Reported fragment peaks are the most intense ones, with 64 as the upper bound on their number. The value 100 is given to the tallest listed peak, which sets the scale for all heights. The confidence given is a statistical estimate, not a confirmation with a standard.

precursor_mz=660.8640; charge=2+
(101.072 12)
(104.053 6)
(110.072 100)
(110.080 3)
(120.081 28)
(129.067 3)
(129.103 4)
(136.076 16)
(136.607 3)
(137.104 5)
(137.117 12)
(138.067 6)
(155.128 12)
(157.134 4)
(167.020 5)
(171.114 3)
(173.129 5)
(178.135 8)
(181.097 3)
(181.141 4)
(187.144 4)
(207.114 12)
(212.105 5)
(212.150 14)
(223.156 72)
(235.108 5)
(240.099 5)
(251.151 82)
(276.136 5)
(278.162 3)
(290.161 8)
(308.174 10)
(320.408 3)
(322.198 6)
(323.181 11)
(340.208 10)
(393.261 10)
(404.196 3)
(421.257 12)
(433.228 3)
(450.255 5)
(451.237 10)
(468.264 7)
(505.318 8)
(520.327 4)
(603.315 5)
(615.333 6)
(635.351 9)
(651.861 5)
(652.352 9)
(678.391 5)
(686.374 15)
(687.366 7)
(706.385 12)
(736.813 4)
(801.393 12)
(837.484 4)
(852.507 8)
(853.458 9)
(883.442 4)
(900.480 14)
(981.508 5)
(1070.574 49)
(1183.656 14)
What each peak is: imm. H (110.072) | b2 (251.151) | a2 (223.156) | y10 (1070.574) | imm. F (120.081) | y6 (686.374) | y2 (212.150) | y11 (1183.656) | y8 (900.480) | b7 (706.385) | y7 (801.393) | y1-H2O (137.117) | y1 (155.128) | imm. Q (101.072) | b4 (421.257) | y3-NH3 (323.181) | y3 (340.208) | y4-NH3 (451.237) | b3 (308.174) | a4 (393.261) | b6 (635.351) | precursor-NH3++ (652.352) | b8 (853.458) | b3-H2O (290.161) | y4 (468.264) | y3-H2O (322.198) | y5 (615.333) | precursor-H2O++ (651.861) | int FQ (276.136) | b9 (981.508) | y4-H2O (450.255) | a7 (678.391) | b5 (520.327) | y8-NH3 (883.442) | int LG (171.114) | int FQQ (404.196)
Match: HLGIVDAFQQGK[Label:13C(6)15N(2)]
Est. probability: 99%
Other candidates: none found
PTMs: a heavy SILAC label on K12
Precursor mass error: +4.3 ppm
Share of listed intensity explained: 80%
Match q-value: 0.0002
Species: Homo sapiens
Residues the ladder does not order: none

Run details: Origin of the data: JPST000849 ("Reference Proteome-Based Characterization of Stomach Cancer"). The biological material was derived from Homo sapiens. Quantitative proteomic characterization of stomach (gastric) cancer cell lines using a SILAC-labelled reference proteome as an internal standard. Several gastric cancer cell lines (SNU-1, SNU-5, SNU-16, MKN-45, MKN-74) were analysed with replicates and peptide fractionation. Experimental condition: strain: SNU-16; material: cells; health: stomach cancer; fraction: fraction 6. Cleaved with trypsin. Mass spectrometer Q Exactive, fragmentation HCD.